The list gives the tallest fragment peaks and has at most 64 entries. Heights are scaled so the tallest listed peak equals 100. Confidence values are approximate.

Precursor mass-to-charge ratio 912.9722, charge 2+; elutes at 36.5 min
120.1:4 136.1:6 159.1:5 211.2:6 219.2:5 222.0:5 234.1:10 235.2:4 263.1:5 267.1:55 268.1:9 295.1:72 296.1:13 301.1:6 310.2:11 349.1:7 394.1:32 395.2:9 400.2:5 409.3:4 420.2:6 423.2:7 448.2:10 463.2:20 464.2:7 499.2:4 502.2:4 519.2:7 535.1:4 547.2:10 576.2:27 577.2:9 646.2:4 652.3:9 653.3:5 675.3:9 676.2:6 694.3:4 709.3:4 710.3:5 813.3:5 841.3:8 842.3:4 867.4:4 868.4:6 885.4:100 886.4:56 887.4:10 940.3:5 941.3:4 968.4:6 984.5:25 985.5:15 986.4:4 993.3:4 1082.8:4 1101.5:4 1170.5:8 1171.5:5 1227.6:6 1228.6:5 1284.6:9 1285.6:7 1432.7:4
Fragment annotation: 234.1 y2 +SK; 349.1 y3 +D; 463.2 y4 +N; 576.2 y5 +I; 675.3 y6 +V; 885.4 y8 +PL; 984.5 y9 +V; 1170.5 y10 +W; 1227.6 y11 +G; 1284.6 y12 +G; 295.1 b2 +MY; 394.1 b3 +V; 841.3 b7; 940.3 b8 +V; 867.4 y8-H2O; 868.4 y8-NH3; 267.1 a2; 813.3 a7; 120.1 imm. F; 136.1 imm. Y; 159.1 imm. W; 395.2 b3 13C; 464.2 y4 13C; 577.2 y5 13C; 842.3 b7 13C; 886.4 y8 13C; 985.5 y9 13C; 1171.5 y10 13C; 1228.6 y11 13C; 1285.6 y12 13C
First choice: MYVFGGWVPLVINDSK
Confidence: 99%
Modifications: none | Formula: C87H129N19O22S | Calculated mass: 1823.9280 Da | Precursor error: +1.0 ppm | Share of listed intensity explained: 73% | From protein: Host cell factor (Hcf, Q9V4C8) | Protein's organism: Drosophila melanogaster | Order taken from the database: M1-Y2, P9-L10, S15-K16

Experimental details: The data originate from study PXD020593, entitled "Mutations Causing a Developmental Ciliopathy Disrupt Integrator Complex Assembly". The study's record names Drosophila melanogaster and Homo sapiens. For digestion, trypsin was used. Mass spectrometer used: Orbitrap Fusion. MS2 resolution: low (0.5 m/z tolerance).